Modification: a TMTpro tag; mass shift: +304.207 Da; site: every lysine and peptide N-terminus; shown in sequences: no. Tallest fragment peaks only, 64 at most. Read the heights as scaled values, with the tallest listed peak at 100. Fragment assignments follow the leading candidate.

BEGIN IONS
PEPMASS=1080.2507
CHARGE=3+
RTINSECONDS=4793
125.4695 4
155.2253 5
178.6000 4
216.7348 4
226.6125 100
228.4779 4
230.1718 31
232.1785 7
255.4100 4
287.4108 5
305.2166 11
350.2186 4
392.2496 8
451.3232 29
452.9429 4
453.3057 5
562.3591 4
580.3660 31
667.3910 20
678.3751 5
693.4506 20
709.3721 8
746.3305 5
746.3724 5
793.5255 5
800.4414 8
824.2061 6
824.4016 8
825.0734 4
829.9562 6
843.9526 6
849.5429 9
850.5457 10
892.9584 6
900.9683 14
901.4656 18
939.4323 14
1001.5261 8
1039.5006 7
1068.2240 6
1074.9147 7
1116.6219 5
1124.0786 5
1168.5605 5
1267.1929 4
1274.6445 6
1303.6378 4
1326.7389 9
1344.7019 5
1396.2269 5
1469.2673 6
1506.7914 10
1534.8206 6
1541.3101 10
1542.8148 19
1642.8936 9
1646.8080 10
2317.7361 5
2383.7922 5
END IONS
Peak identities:
305.2166 cleaved tag
392.2496 b1
451.3232 y1
562.3591 y2-18
580.3660 y2
693.4506 y3
709.3721 b4
824.4016 b5
849.5429 y5
850.5457 y5 isotope
900.9683 b11^2
901.4656 b11^2 isotope
939.4323 b6
Best hit: STTDDDVQKSDISSSSQGVIEK
Est. probability: 0.90
Modified residues: only the fixed ones
Formula: C117[13C]21H231N29[15N]6O52
Calculated mass: 3237.7034 Da
Precursor mass error: +8.3 ppm
Intensity explained: 31%
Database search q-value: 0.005
Neutral mass: 3237.730 Da
Order not shown by the fragments: T2-D4, V7-D11, I12-Q17, G18-V19

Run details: Material from Mus musculus was analysed. Sample details: run type: fraction series; material: neocortex; fraction: basic pH fraction 54. Peptides were produced with trypsin as the protease. Measured on Orbitrap Exploris 480 (HCD).